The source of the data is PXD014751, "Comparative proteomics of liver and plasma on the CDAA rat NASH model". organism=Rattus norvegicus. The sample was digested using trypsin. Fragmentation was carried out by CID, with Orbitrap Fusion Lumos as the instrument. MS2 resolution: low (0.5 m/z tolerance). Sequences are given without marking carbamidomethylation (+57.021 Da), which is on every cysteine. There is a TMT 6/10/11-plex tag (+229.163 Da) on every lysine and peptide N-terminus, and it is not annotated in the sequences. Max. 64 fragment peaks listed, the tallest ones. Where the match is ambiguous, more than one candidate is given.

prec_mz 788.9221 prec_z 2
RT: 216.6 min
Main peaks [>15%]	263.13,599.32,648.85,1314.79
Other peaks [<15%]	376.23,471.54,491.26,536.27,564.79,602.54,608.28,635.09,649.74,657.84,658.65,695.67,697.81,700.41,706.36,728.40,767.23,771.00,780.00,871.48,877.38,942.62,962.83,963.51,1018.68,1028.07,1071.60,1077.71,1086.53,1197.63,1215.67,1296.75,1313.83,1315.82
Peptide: QISLAEAEGSVPF
Conf.: near certain, 99%
Other possibilities: -
Modified residues: only the fixed ones
Molecular formula: C68[13C]4H114N15[15N]O23
Error: -3.2 ppm
From protein: Cysteine sulfinic acid decarboxylase (Csad, Q64611)
Position in protein: 227-239
Taxon: Rattus norvegicus
Peptide ends: one end was not made by the enzyme
Annotation:
263.13 y2+
780.00 prec-H2O++
942.62 b7+
1071.60 b8+
1197.63 b10-H2O+
1215.67 b10+
1296.75 b11-H2O+
1314.79 b11+
1315.82 b11+ 13C